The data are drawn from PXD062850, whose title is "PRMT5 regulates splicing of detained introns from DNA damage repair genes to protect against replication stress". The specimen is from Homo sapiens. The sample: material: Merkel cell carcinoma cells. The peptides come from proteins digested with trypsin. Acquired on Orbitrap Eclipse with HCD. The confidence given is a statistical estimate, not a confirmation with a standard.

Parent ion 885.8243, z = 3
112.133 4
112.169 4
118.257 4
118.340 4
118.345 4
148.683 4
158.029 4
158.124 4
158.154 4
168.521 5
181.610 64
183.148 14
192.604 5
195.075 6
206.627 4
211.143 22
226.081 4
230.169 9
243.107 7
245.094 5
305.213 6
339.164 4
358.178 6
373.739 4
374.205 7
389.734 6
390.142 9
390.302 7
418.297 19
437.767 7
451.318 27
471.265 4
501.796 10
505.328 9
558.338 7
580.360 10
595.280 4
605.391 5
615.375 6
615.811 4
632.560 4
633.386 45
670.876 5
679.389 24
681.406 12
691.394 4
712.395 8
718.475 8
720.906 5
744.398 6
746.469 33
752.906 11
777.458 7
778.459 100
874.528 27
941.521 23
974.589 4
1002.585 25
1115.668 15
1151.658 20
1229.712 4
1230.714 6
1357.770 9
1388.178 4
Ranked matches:
1) [+304.2071]-ISQIQQLNQM[+15.9949]PLYPTEK[+304.2071] - 0.99
Modifications: a TMTpro tag on the N-terminus, oxidation on M10 and a TMTpro tag on K17; Calculated monoisotopic mass: 2654.4599 Da; Mass error: -3.3 ppm; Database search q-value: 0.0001; Species: Homo sapiens; Neutral mass: 2654.451 Da; Residues the ladder does not order: P11-L12
Assignments: 183.148 int(PL-CO), 211.143 int(PL), 243.107 int(NQ), 245.094 int(M[+15.9949]P), 305.213 tag ion, 358.178 int(M[+15.9949]PL), 374.205 int(PLY), 389.734 y4^2, 390.142 int(NQM[+15.9949]), 390.302 a1, 418.297 b1, 451.318 y1, 471.265 y5^2, 505.328 b2, 580.360 y2, 605.391 a3, 615.375 b3-H2O, 633.386 b3, 681.406 y3, 718.475 a4, 746.469 b4, 778.459 y4, 874.528 b5, 941.521 y5, 974.589 a6, 1002.585 b6, 1115.668 b7, 1151.658 y7, 1229.712 b8, 1357.770 b9